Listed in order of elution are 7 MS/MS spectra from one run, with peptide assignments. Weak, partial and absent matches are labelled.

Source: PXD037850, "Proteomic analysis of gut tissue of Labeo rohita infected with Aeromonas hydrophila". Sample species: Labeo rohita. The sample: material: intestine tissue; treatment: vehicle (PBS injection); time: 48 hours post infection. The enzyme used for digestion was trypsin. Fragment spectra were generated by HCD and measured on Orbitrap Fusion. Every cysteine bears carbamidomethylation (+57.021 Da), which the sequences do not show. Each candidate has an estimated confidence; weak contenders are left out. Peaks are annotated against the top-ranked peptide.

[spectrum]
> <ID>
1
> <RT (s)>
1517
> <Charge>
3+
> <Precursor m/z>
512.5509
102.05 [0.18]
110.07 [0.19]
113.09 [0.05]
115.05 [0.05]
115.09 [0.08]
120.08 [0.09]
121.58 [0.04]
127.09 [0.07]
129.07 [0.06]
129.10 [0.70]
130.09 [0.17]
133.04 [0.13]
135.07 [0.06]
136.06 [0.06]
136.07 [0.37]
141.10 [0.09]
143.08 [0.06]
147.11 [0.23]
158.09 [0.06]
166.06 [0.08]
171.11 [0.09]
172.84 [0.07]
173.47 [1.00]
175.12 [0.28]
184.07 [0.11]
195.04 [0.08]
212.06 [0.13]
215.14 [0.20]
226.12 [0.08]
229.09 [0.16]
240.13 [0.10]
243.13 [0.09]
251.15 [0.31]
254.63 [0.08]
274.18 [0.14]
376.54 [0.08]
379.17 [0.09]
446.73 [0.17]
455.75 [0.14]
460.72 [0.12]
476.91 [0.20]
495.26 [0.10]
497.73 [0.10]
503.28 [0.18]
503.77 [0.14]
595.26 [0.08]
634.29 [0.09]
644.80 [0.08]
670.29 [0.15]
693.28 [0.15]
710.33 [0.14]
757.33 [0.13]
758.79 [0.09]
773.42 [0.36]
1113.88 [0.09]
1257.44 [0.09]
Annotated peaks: 147.11 -> y1; 670.29 -> y5; 757.33 -> y6; 379.17 -> y6^2+; 229.09 -> b2; 129.10 -> y1-H2O; 130.09 -> y1-NH3; 212.06 -> b2-NH3; 102.05 -> immonium E; 110.07 -> immonium H; 133.04 -> immonium C(cam); 136.07 -> immonium Y
Ranked matches:
1. NNNIYCSPCHEK (prob. 90%)

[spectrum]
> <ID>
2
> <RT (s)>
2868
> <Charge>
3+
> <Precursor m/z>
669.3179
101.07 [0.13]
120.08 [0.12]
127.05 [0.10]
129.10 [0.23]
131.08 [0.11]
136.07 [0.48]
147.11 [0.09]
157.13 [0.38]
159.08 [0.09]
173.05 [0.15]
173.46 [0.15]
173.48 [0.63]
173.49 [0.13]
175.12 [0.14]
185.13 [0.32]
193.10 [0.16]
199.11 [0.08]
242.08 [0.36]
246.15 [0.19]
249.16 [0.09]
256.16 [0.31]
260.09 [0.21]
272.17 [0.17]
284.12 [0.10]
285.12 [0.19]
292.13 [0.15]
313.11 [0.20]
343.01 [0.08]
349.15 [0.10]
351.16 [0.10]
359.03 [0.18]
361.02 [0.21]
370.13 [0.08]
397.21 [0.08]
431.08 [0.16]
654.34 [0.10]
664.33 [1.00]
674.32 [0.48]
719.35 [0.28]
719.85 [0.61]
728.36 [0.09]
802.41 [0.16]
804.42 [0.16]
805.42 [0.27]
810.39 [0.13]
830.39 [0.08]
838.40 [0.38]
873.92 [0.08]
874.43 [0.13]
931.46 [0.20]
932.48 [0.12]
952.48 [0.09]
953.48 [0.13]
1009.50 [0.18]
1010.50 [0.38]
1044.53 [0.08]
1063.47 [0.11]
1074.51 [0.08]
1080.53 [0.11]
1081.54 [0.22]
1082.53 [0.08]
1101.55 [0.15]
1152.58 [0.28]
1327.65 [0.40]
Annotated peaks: 175.12 -> y1; 246.15 -> y2; 674.32 -> y6; 802.41 -> y7; 931.46 -> y8; 1327.65 -> y12; 664.33 -> y12^2+; 728.36 -> y13^2+; 838.40 -> y15^2+; 873.92 -> y16^2+; 173.05 -> b2; 260.09 -> b3; 719.35 -> y13-H2O^2+; 719.85 -> y13-NH3^2+; 242.08 -> b3-H2O; 313.11 -> b4-H2O; 370.13 -> b5-H2O; 131.08 -> int. SA-CO; 159.08 -> int. SA; 284.12 -> int. PEG; 292.13 -> int. YQ; 349.15 -> int. GYQ; 397.21 -> int. PEGL; 654.34 -> int. PEGLEK; 101.07 -> immonium Q; 136.07 -> immonium Y; 874.43 -> y16^2+ M+1
Ranked matches:
1. GDSAGYQPEGLEKPMAEAR (prob. 99%)

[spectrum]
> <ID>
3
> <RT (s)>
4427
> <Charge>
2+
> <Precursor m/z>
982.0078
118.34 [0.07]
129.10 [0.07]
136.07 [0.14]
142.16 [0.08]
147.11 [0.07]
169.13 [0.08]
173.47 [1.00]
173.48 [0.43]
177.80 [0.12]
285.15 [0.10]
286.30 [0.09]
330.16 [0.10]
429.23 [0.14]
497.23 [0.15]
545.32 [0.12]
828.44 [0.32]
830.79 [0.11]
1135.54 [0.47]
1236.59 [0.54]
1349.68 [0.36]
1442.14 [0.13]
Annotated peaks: 147.11 -> y1; 545.32 -> y5; 1236.59 -> y12; 1349.68 -> y13; 828.44 -> b8; 1135.54 -> b11; 129.10 -> y1-H2O; 497.23 -> b5-H2O; 330.16 -> int. TEV; 429.23 -> int. TEVV; 136.07 -> immonium Y
Ranked matches:
1. GQTEVVITGYSPADDGLIK (prob. 90%)

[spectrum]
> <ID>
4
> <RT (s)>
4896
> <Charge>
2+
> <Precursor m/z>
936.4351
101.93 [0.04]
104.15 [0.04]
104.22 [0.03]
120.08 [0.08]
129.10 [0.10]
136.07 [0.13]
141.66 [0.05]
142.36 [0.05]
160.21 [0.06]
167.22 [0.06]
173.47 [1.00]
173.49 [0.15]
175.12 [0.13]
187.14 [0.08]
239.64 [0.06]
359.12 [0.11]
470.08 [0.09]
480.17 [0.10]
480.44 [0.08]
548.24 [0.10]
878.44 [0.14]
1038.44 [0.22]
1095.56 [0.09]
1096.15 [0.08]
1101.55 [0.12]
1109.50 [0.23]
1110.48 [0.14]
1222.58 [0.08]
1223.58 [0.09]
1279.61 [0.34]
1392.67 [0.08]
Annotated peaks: 175.12 -> y1; 878.44 -> y8; 1038.44 -> y9; 1109.50 -> y10; 1222.58 -> y11; 1279.61 -> y12; 1392.67 -> y13; 480.17 -> b5; 136.07 -> immonium Y; 1223.58 -> y11 M+1
Ranked matches:
1. GGSYDLGLACGVESMSLR (prob. 90%)

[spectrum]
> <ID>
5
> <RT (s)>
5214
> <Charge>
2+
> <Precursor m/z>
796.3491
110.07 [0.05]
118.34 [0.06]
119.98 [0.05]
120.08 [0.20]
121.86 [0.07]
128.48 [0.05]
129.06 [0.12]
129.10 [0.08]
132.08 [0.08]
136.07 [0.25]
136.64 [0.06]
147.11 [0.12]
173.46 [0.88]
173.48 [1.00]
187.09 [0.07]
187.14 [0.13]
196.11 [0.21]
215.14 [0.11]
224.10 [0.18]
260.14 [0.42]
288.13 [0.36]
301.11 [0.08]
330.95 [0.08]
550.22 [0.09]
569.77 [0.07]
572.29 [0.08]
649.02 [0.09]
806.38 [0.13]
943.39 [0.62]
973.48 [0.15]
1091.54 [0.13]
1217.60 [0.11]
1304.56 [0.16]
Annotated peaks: 147.11 -> y1; 943.39 -> y7; 1304.56 -> y10; 288.13 -> b2; 129.10 -> y1-H2O; 260.14 -> a2; 120.08 -> immonium F; 136.07 -> immonium Y
Ranked matches:
1. TWFDVPCDFNYK (prob. 90%)

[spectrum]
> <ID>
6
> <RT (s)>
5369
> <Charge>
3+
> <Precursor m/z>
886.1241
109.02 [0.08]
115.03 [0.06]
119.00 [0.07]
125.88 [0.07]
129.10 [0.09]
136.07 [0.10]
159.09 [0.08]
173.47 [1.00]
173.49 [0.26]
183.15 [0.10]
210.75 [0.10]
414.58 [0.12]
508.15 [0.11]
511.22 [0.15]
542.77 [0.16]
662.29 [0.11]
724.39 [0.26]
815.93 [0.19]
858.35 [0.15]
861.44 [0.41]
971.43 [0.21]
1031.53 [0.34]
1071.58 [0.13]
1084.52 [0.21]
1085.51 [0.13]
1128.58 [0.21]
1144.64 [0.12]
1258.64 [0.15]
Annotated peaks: 861.44 -> y9; 1031.53 -> y11; 1144.64 -> y12; 858.35 -> b11; 971.43 -> b12; 1084.52 -> b13
Ranked matches:
1. TPGGSSGGEGALIGGGGSILGIGTDIGGSVR (prob. 60%)
2. none of these (prob. 40%)

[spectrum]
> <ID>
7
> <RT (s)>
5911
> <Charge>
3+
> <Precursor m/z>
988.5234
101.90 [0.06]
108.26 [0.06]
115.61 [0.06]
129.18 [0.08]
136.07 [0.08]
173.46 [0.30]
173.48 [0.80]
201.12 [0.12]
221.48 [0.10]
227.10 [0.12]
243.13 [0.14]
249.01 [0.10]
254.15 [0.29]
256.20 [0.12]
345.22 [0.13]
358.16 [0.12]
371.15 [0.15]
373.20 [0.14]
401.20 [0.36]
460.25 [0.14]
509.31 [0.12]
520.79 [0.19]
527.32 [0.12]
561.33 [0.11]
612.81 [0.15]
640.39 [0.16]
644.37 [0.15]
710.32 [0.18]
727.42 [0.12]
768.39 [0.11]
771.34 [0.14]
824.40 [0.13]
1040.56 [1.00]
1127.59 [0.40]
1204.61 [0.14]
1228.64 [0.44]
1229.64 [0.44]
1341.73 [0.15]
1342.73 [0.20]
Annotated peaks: 345.22 -> y3; 460.25 -> y4; 644.37 -> y6; 1040.56 -> y10; 520.79 -> y10^2+; 1127.59 -> y11; 1228.64 -> y12; 1341.73 -> y13; 401.20 -> b4; 771.34 -> b8; 254.15 -> b3-H2O; 373.20 -> a4; 201.12 -> int. SL; 227.10 -> int. EP; 243.13 -> int. LE; 371.15 -> int. EPGS; 1229.64 -> y12 M+1; 1342.73 -> y13 M+1
Ranked matches:
1. ASLEPGSEPEIIINTALTSPEGLAIDVAR (prob. 90%)